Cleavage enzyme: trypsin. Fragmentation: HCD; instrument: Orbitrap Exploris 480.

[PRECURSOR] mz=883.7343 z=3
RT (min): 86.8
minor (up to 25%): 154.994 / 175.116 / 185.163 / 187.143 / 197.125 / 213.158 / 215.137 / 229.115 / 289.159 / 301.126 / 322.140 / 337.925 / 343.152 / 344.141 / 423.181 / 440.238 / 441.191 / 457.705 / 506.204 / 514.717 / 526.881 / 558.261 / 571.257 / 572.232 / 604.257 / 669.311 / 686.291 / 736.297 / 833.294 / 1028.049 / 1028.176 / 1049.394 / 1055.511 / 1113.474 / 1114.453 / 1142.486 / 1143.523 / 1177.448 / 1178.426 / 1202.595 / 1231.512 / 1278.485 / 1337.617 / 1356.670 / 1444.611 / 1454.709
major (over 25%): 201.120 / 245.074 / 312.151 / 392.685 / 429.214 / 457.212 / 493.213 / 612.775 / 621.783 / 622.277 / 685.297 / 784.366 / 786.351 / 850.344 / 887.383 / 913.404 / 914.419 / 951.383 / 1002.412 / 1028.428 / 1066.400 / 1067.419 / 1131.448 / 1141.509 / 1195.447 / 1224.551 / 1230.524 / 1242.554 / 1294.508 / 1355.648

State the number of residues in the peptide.
It contains 23 residues.

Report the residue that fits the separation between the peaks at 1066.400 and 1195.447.
Subtraction gives 129.047, which matches the residue mass of glutamate (E) (129.043).

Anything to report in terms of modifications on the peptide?
Yep: oxidation on M21.

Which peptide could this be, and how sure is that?
#1 HYGVNNVEDLTLVEDTNNEGM(ox)NR (0.99)

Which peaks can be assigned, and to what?
175.116 (y1), 185.163 (internal-LV-CO), 187.143 (internal-LT-CO), 197.125 (internal-LT-H2O), 201.120 (internal-VE-CO), 213.158 (internal-LV), 215.137 (internal-LT), 229.115 (internal-VE), 245.074 (internal-ED), 289.159 (y2), 301.126 (b2), 343.152 (b6^2), 344.141 (internal-VED), 392.685 (b7^2), 429.214 (y4-CH4SO), 457.212 (b4), 493.213 (y4), 506.204 (b9-NH3^2), 514.717 (b9^2), 571.257 (b5), 612.775 (b11-H2O^2), 621.783 (b11^2), 669.311 (b12-H2O^2), 685.297 (b6), 736.297 (y6), 784.366 (b7), 850.344 (y7), 887.383 (y8-CH4SO), 913.404 (b8), 951.383 (y8), 1002.412 (y9-CH4SO), 1028.428 (b9), 1049.394 (y9-NH3), 1066.400 (y9), 1131.448 (y10-CH4SO), 1141.509 (b10), 1177.448 (y10-H2O), 1178.426 (y10-NH3), 1195.447 (y10), 1224.551 (b11-H2O), 1230.524 (y11-CH4SO), 1242.554 (b11), 1294.508 (y11), 1337.617 (b12-H2O), 1355.648 (b12), 1454.709 (b13)

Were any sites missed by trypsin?
Missed cleavages: none.

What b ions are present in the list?
b2, b4, b5, b6, b7, b8, b9, b10, b11, b12 and b13.

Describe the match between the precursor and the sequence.
Expected m/z 883.7330; deviation +1.4 ppm.